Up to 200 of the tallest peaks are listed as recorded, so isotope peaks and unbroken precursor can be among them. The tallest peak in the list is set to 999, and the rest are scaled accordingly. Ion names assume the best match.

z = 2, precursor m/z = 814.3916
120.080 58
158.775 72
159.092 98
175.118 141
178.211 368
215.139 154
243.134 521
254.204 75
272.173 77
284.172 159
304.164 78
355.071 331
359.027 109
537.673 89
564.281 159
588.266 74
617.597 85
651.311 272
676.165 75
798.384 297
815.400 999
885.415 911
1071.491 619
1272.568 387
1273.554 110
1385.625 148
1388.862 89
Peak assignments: 120.080 = imm F; 159.092 = imm W; 175.118 = y1; 215.139 = a2; 243.134 = b2; 304.164 = y2; 564.281 = y4; 651.311 = y5; 798.384 = y6; 885.415 = y7; 1071.491 = y8; 1272.568 = y10; 1385.625 = y11
Ranking:
1) LELSNWSFSPYER (99%)
PTMs: none
Molecular formula: C75H106N18O23
Precursor error: +0.5 ppm
Matched intensity: 59%
Source protein: Sodium-coupled monocarboxylate transporter 1-like isoform X1 (LOC113501054, A0A7E5WCF7)
Residues: 232-244
Taxon: Trichoplusia ni
Order not shown by the fragments: L1-E2, S4-N5, P10-Y11

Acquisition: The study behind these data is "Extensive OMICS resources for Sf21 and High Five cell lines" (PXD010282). Species listed for the study: Spodoptera frugiperda and Trichoplusia ni. The sample: strain: High Five; material: cells; extract: tryptic peptides, high pH reversed-phase prefractionated; method: MaxQuant Andromeda peak list, HCD FTMS. Enzyme used for proteolysis: trypsin. Charge deconvolution was applied to those fragments whose charge was readable.